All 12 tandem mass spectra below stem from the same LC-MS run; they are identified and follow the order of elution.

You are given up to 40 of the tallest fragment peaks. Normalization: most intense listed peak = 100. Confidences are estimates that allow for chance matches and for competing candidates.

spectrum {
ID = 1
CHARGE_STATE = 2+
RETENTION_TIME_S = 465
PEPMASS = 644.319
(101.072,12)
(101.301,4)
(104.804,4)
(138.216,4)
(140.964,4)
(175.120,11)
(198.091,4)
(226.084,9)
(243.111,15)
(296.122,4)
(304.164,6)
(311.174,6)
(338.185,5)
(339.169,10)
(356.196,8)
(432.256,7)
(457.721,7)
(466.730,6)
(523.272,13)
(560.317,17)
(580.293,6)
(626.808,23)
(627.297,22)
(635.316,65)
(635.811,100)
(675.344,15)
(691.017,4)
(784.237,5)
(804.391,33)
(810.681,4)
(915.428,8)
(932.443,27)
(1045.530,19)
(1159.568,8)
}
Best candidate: QNLQEDQKER (near certain)
Mods: none
Chemical formula: C51H86N18O21
Observed mass: 1286.623 Da
Stretches of unproven order: none
Interpreted peaks: y(1) (175.120), y(2) (304.164), y(3) (432.256), y(4) (560.317), y(5) (675.344), y(6) (804.391), y(7) (932.443), y(7)++ (466.730), y(8) (1045.530), y(8)++ (523.272), y(9) (1159.568), y(9)++ (580.293), b(2) (243.111), b(3) (356.196), y(7)-NH3 (915.428), y(7)-H2O++ (457.721), b(2)-NH3 (226.084), b(3)-H2O (338.185), b(3)-NH3 (339.169), a(1) (101.072), precursor-H2O++ (635.316), precursor-NH3++ (635.811)

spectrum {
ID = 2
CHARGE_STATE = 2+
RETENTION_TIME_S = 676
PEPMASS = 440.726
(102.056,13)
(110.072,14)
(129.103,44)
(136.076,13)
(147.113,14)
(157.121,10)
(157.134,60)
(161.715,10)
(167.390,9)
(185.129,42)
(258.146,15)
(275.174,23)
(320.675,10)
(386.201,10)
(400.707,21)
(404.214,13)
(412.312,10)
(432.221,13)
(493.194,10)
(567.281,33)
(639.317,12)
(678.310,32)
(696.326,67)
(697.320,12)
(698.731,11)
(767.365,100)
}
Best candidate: LAEYEQK (near certain)
Mods: none
Chemical formula: C39H61N9O14
Observed mass: 879.437 Da
Stretches of unproven order: none
Interpreted peaks: y(1) (147.113), y(2) (275.174), y(3) (404.214), y(4) (567.281), y(5) (696.326), y(6) (767.365), b(2) (185.129), y(1)-H2O (129.103), y(2)-NH3 (258.146), y(3)-H2O (386.201), y(5)-H2O (678.310), a(2) (157.134), precursor-NH3++ (432.221), int AEYE (493.194), imm E (102.056), imm Y (136.076)

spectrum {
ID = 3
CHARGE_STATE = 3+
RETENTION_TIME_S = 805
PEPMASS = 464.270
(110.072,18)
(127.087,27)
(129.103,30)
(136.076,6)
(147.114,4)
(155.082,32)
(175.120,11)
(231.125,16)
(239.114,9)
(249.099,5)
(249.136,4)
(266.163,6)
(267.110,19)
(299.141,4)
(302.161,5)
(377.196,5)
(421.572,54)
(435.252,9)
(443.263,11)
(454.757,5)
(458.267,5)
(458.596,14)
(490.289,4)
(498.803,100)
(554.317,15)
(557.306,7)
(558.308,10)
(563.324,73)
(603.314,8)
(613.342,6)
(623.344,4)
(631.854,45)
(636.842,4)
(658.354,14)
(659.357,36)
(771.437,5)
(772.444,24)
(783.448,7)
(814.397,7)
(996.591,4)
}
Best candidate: KHEPVGIGRLER (very likely)
Mods: none
Chemical formula: C60H103N21O17
Observed mass: 1389.788 Da
Stretches of unproven order: P4-E11
Interpreted peaks: y(1) (175.120), y(9) (996.591), y(9)++ (498.803), y(10)++ (563.324), y(11)++ (631.854), y(11)+++ (421.572), b(2) (266.163), y(5)-NH3 (613.342), y(7)-NH3 (783.448), y(9)-NH3++ (490.289), y(10)-H2O++ (554.317), y(11)-NH3++ (623.344), b(2)-NH3 (249.136), b(3)-H2O (377.196), precursor-H2O+++ (458.267), precursor-NH3+++ (458.596), int HE-CO (239.114), int HE-H2O (249.099), int HE (267.110), imm H (110.072)

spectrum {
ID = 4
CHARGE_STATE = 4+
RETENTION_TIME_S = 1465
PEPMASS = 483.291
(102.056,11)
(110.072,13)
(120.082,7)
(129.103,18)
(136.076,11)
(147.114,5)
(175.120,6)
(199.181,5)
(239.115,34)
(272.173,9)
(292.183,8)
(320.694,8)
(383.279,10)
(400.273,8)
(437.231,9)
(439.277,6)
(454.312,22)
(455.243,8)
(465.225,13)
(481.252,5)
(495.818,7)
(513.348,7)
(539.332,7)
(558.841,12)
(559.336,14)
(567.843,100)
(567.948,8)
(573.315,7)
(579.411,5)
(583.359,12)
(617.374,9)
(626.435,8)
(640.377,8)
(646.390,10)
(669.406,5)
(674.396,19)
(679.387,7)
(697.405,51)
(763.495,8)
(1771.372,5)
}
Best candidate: RILAEGGVGSINHLLKPR (near certain)
Mods: none
Chemical formula: C85H148N28O23
Observed mass: 1929.135 Da
Stretches of unproven order: R1-L3
Interpreted peaks: y(1) (175.120), y(2) (272.173), y(3) (400.273), y(4) (513.348), y(5) (626.435), y(6) (763.495), y(7)++ (439.277), y(8)++ (495.818), y(9)++ (539.332), y(10)++ (567.843), y(11)++ (617.374), y(13)++ (674.396), b(3) (383.279), b(4) (454.312), b(5) (583.359), b(5)++ (292.183), b(6) (640.377), b(6)++ (320.694), b(7) (697.405), y(10)-H2O++ (558.841), y(10)-NH3++ (559.336), b(7)-H2O (679.387), a(7) (669.406), imm E (102.056), imm H (110.072)

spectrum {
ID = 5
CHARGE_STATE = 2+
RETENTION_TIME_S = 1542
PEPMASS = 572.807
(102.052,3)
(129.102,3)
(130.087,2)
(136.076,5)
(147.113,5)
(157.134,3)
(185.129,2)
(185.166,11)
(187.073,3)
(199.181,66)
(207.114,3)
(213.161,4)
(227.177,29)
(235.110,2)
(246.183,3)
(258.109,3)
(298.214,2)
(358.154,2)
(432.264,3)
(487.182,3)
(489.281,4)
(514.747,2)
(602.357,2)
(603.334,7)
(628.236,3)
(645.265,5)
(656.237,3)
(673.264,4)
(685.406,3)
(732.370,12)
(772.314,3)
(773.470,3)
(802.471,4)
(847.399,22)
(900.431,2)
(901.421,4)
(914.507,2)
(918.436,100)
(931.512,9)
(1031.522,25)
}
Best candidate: ILADENGWVK (near certain)
Mods: none
Chemical formula: C52H81N13O16
Observed mass: 1143.599 Da
Stretches of unproven order: none
Interpreted peaks: y(1) (147.113), y(2) (246.183), y(3) (432.264), y(4) (489.281), y(5) (603.334), y(6) (732.370), y(7) (847.399), y(8) (918.436), y(9) (1031.522), b(2) (227.177), b(3) (298.214), y(1)-H2O (129.102), y(1)-NH3 (130.087), y(8)-H2O (900.431), a(2) (199.181), int LA-CO (157.134), int LA (185.129), int AD (187.073), int NGW (358.154)

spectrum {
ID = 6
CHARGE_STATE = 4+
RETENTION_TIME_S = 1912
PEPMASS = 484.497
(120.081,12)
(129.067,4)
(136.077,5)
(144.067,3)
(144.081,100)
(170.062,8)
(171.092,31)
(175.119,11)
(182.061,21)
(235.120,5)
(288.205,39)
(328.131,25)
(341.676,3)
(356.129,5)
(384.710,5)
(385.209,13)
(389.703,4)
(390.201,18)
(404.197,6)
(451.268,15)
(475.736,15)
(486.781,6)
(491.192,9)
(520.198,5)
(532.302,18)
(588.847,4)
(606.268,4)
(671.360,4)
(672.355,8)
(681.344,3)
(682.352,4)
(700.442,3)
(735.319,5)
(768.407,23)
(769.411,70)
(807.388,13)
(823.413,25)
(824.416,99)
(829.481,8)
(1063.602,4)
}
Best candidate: DRNYGEEVAAAIDKEVR (very likely)
Mods: none
Chemical formula: C81H131N25O30
Observed mass: 1933.959 Da
Stretches of unproven order: D1-G5, E7-V8, A10-V16
Interpreted peaks: y(1) (175.119), y(8)++ (451.268), y(9)++ (486.781), b(5) (606.268), b(6) (735.319), y(15)-H2O++ (823.413), imm Y (136.077)

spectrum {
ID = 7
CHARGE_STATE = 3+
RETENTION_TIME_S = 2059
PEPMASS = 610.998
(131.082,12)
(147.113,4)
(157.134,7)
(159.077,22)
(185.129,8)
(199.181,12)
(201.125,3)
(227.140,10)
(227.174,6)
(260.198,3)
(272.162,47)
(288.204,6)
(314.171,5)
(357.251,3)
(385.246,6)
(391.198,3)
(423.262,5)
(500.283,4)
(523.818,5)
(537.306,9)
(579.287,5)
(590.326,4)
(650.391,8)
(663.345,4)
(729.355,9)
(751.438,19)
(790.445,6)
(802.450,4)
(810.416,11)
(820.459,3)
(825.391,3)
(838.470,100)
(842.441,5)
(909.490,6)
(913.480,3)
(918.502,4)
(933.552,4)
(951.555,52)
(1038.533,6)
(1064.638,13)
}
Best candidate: SRDEIGALAQSLNTLSR (very likely)
Mods: none
Chemical formula: C75H131N25O28
Observed mass: 1829.972 Da
Stretches of unproven order: S1-A7, S11-L12, N13-R17
Interpreted peaks: y(5) (590.326), y(7) (790.445), y(8) (918.502), b(7) (729.355), b(8) (842.441), b(9) (913.480)
Probable co-eluting peptide: ALEVFYPDIR (2+, m/z 611.83): b(2) (185.129), y(2) (288.204), b(3) (314.171), y(4) (500.283), y(5) (663.345), y(6) (810.416), y(7) (909.490), y(8) (1038.533)

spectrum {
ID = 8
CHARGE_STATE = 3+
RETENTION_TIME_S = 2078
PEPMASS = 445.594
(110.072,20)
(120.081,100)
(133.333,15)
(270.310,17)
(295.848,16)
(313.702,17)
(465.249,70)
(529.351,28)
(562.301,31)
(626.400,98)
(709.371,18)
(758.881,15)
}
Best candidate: HLVDPFPLLQR (very likely)
Mods: none
Chemical formula: C63H99N17O15
Observed mass: 1333.760 Da
Stretches of unproven order: H1-D4, L8-R11
Interpreted peaks: y(4) (529.351), y(5) (626.400), y(5)++ (313.702), b(4) (465.249), b(5) (562.301), b(6) (709.371), imm H (110.072), imm F (120.081)

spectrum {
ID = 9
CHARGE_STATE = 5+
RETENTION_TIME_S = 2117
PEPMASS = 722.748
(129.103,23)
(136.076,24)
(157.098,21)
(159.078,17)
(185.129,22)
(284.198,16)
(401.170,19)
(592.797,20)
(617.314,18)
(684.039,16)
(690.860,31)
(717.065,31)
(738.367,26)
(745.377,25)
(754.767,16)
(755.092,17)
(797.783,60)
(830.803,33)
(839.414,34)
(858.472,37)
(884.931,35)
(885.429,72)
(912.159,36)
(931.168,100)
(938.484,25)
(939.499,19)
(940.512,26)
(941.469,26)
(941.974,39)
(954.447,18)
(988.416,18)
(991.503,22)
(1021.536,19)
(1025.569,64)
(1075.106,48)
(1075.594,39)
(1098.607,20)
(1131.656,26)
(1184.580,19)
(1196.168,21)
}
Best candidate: SADSHLDFDLDLAKEQSNENPVYYIQYAHAR (very likely)
Mods: none
Chemical formula: C159H233N43O54
Observed mass: 3608.704 Da
Stretches of unproven order: S1-A2, D3-D9, L10-N20, P21-V22, Y27-R31
Interpreted peaks: y(5) (617.314), y(6) (745.377), y(7) (858.472), y(8) (1021.536), y(9) (1184.580), y(9)++ (592.797), y(11)++ (690.860), b(2) (159.078), b(9) (988.416), imm Y (136.076)

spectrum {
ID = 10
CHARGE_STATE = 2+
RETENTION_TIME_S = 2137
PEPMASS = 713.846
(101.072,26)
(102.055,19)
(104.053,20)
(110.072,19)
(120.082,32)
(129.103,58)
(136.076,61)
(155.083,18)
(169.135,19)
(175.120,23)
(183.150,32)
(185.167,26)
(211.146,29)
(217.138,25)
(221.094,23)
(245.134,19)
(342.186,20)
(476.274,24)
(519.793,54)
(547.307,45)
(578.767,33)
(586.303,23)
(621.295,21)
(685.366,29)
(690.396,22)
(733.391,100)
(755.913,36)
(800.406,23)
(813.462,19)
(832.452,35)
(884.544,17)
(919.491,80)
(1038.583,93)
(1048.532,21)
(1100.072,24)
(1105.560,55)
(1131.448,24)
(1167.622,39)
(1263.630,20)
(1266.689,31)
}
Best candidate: YGTGESVWAGIMR (near certain)
Mods: none
Chemical formula: C63H95N17O19S
Observed mass: 1425.677 Da
Stretches of unproven order: G10-M12
Interpreted peaks: y(1) (175.120), y(4) (476.274), y(5) (547.307), y(6) (733.391), y(7) (832.452), y(8) (919.491), y(9) (1048.532), y(10) (1105.560), y(12) (1263.630), b(2) (221.094), imm E (102.055), imm M (104.053), imm Y (136.076)

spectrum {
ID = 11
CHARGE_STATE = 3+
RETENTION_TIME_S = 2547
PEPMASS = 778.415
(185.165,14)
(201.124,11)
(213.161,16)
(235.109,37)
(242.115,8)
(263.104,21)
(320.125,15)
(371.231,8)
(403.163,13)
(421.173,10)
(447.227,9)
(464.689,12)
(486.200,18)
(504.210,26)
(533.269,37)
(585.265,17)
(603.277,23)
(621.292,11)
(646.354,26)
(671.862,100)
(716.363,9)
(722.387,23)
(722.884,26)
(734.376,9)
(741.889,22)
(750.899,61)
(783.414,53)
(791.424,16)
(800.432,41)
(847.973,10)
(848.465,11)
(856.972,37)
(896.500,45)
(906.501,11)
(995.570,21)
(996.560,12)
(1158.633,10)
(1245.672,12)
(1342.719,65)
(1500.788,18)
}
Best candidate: DFGTTVLVGTPSYVLHLGETAR (near certain)
Mods: none
Chemical formula: C105H165N27O33
Observed mass: 2332.223 Da
Stretches of unproven order: D1-F2, G18-R22
Interpreted peaks: y(5) (533.269), y(6) (646.354), y(7) (783.414), y(8) (896.500), y(9) (995.570), y(10) (1158.633), y(11) (1245.672), y(12) (1342.719), y(12)++ (671.862), y(13)++ (722.387), y(14) (1500.788), y(14)++ (750.899), y(15)++ (800.432), y(16)++ (856.972), y(17)++ (906.501), b(2) (263.104), b(3) (320.125), b(4) (421.173), b(6) (621.292), b(7) (734.376), y(14)-H2O++ (741.889), y(15)-H2O++ (791.424), y(16)-H2O++ (847.973), y(16)-NH3++ (848.465), b(4)-H2O (403.163), b(5)-H2O (504.210), b(6)-H2O (603.277), b(7)-H2O (716.363), a(2) (235.109), int VL-CO (185.165), int TV (201.124), int VL (213.161), int LVGT (371.231), int PSYV (447.227), y(13)++ isotope (722.884)

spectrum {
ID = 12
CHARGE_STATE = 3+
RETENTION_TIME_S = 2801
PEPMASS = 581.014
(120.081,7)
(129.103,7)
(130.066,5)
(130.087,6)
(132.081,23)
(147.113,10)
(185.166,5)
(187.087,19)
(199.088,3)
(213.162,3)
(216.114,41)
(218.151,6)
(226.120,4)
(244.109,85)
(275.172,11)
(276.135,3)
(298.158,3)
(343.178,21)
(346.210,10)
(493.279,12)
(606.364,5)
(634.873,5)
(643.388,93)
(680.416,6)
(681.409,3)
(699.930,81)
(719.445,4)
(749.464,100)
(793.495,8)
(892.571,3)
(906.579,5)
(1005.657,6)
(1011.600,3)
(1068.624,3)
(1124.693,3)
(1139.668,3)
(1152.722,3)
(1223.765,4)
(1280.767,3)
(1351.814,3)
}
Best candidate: GWVLPVRDVLIFAGAK (near certain)
Mods: none
Chemical formula: C84H133N21O19
Observed mass: 1740.020 Da
Stretches of unproven order: G1-W2, P5-V9
Interpreted peaks: y(1) (147.113), y(2) (218.151), y(3) (275.172), y(4) (346.210), y(5) (493.279), y(6) (606.364), y(7) (719.445), y(12)++ (643.388), y(13)++ (699.930), y(14)++ (749.464), b(2) (244.109), b(3) (343.178), y(1)-H2O (129.103), y(1)-NH3 (130.087), y(12)-NH3++ (634.873), a(2) (216.114), int VL-CO (185.166), int VL (213.162), int FAG (276.135), int PVRDVL (680.416), imm F (120.081)

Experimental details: The sample analysed here came from Desulfofundulus sp. TPOSR. Conditions of this sample: strain: TPOSR (DSM 110707); genome: GCF_011393055.1; material: cells; treatment: lactate (20 mM) as electron donor; time: mid-exponential phase. Protein cleavage by trypsin. Instrument: Orbitrap Exploris 480; fragmentation: HCD.